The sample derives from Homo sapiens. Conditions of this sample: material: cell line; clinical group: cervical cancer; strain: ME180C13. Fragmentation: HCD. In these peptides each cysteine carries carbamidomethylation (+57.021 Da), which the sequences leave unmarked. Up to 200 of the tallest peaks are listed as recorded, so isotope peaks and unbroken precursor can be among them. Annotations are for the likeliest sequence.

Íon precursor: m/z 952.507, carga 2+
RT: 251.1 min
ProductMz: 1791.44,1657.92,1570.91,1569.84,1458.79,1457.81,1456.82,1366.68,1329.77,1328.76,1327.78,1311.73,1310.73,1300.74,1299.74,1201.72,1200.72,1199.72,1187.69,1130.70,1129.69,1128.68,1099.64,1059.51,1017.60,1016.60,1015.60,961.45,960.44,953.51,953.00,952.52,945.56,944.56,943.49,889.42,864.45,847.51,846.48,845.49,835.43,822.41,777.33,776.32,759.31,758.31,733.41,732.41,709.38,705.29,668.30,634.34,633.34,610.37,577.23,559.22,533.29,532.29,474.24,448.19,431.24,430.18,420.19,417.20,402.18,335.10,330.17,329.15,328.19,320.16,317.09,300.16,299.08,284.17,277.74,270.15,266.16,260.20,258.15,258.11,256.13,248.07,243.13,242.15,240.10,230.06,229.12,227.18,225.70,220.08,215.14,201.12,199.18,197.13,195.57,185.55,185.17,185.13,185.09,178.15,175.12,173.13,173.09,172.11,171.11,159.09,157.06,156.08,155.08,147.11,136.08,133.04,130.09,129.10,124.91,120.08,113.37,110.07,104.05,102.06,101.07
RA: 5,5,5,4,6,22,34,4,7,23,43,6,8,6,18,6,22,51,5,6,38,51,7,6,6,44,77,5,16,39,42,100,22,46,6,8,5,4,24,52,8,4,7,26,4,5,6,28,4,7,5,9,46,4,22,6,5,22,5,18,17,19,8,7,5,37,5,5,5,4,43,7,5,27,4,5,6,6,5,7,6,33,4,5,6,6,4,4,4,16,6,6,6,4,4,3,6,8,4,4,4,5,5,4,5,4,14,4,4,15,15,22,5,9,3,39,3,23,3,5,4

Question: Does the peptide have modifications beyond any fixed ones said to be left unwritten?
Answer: No modifications to list.

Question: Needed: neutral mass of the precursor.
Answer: By the relation M = (m/z − 1.00728) × 2, M is 1902.999 Da.

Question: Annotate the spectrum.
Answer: y1 +K (147.11) | y2 +H (284.17) | y3 +F (431.24) | y4 +T (532.29) | y5 +T (633.34) | y6 +V (732.41) | y7 +L (845.49) | y8 +V (944.56) | y9 +A (1015.60) | y10 +L (1128.68) | y11 +A (1199.72) | y12 +Q (1327.78) | y13 +E (1456.82) | b2 +CS (248.07) | b3 +S (335.10) | b4 +L (448.19) | b5 +E (577.23) | b6 +Q (705.29) | b7 +A (776.32) | b8 +L (889.42) | b9 +A (960.44) | b10 +V (1059.51) | y1-H2O (129.10) | y1-NH3 (130.09) | y2-H2O (266.16) | y12-NH3 (1310.73) | b2-H2O (230.06) | b3-H2O (317.09) | b4-H2O (430.18) | b5-H2O (559.22) | b7-H2O (758.31) | a1 (133.04) | a2 (220.08) | a4 (420.19) | prec-H2O 2+ (943.49) | internal AV (171.11) | internal SL-CO (173.13) | internal AL (185.13) | internal SL (201.12) | internal LE-CO (215.14) | internal EQ-H2O (240.10) | internal LE (243.13) | internal EQ (258.11) | internal EQA (329.15) | internal SLE (330.17) | internal SSLE (417.20) | Imm-Q (101.07) | Imm-E (102.06) | Imm-H (110.07) | Imm-F (120.08) | y4 isotope (533.29) | y5 isotope (634.34) | y6 isotope (733.41) | b7-H2O isotope (759.31) | b7 isotope (777.33) | y8 isotope (945.56) | b9 isotope (961.45) | y9 isotope (1016.60) | y9 2nd isotope (1017.60) | y11 isotope (1200.72) | y11 2nd isotope (1201.72) | y12-NH3 isotope (1311.73)

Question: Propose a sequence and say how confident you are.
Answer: CSSLEQALAVLVTTFHK
Match confidence: confident

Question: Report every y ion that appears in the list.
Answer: y1, y2, y3, y4, y5, y6, y7, y8, y9, y10, y11, y12 and y13.